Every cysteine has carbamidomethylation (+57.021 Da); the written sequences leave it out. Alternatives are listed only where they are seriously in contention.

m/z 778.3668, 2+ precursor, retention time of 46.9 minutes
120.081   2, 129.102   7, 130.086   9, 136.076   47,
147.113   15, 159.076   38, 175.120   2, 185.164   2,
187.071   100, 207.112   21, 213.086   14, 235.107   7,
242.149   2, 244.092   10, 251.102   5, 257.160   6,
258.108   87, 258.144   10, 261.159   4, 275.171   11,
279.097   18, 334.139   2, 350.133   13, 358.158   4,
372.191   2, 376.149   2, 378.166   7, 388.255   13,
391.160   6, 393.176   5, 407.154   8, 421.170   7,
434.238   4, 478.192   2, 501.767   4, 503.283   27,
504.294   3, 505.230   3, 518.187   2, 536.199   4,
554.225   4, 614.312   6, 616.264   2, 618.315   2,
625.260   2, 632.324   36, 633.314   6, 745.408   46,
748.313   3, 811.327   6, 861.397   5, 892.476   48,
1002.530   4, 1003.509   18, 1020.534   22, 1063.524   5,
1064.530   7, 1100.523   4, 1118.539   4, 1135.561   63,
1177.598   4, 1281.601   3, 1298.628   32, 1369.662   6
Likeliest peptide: DAAYDQFLEDLQK
Confidence: almost certain, 99%
Mods: none; Share of listed intensity explained: 91%; Measured neutral mass: 1554.719 Da
Assignments:
* 120.081 = imm. F
* 129.102 = y1-H2O
* 130.086 = y1-NH3
* 136.076 = imm. Y
* 147.113 = y1
* 159.076 = a2
* 187.071 = b2
* 207.112 = internal-AY-CO
* 235.107 = internal-AY
* 242.149 = internal-LQ
* 244.092 = internal-DQ
* 251.102 = internal-YD-CO
* 257.160 = y2-H2O
* 258.108 = b3
* 258.144 = y2-NH3
* 261.159 = internal-FL
* 275.171 = y2
* 279.097 = internal-YD
* 350.133 = internal-AYD
* 358.158 = internal-LED
* 388.255 = y3
* 391.160 = internal-DQF
* 393.176 = a4
* 407.154 = internal-YDQ
* 421.170 = b4
* 478.192 = internal-AYDQ
* 501.767 = y8-H2O++
* 503.283 = y4
* 505.230 = internal-FLED
* 518.187 = b5-H2O
* 536.199 = b5
* 554.225 = internal-YDQF
* 614.312 = y5-H2O
* 632.324 = y5
* 745.408 = y6
* 811.327 = b7
* 892.476 = y7
* 1002.530 = y8-H2O
* 1003.509 = y8-NH3
* 1020.534 = y8
* 1118.539 = y9-NH3
* 1135.561 = y9
* 1281.601 = y10-NH3
* 1298.628 = y10
* 1369.662 = y11

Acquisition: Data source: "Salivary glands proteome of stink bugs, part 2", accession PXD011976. Organism: Nezara viridula. Experimental condition: material: salivary glands; sex and stage: mature female; extract: soluble protein extract, trypsin digest. The peptides result from digestion with trypsin. Measured on Q Exactive Plus.